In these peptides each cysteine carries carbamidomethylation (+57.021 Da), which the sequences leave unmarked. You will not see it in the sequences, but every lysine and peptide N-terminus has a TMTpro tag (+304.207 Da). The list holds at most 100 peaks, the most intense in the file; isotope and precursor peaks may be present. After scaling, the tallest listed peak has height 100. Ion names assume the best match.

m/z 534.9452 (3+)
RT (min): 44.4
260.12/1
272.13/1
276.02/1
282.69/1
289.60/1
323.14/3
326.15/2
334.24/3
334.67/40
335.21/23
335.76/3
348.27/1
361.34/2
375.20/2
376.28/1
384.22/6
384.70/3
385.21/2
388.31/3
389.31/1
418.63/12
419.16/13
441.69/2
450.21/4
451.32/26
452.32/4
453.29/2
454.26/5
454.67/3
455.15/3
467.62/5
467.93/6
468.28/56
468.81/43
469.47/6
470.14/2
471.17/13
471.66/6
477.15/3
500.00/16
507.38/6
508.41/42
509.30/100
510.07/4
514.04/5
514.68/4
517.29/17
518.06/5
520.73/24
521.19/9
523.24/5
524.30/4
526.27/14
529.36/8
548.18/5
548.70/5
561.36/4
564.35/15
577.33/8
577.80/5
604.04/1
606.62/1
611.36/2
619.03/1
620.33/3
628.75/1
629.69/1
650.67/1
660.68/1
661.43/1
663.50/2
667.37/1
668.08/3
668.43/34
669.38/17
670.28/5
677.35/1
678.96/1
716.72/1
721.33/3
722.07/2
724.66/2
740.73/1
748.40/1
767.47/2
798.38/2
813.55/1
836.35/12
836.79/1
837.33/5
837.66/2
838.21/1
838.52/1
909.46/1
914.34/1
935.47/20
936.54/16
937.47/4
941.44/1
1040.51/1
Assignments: y3^2+ = 334.67; b4^2+ = 361.34; y4^2+ = 384.22; b5^2+ = 418.63; y1 = 451.32; y1 iso1 = 452.32; b6^2+ = 468.28; y2 = 508.41; b3 = 561.36; y3 = 668.43; y3 iso1 = 669.38; b4 = 721.33; y4 = 767.47; b5 = 836.35; b6 = 935.47
Rank 1: AANCDVCGK, probability 0.99
Modifications: only the fixed ones | Error: -0.8 ppm | Explained intensity: 36% | Cleavages seen: 6 of 8 | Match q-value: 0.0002 | Protein match: Large ribosomal subunit protein bL28 (rpmB, A0A291QH45)

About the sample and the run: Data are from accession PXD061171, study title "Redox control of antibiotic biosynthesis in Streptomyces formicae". The sample was taken from Streptomyces formicae. Sample details: material: whole-cell biomass; medium: SFM agar; time: 5 days growth. Enzymatic digestion was performed using trypsin. The measurements used Orbitrap Eclipse as the mass spectrometer and CID for fragmentation. Fragment tolerance: 0.5 m/z.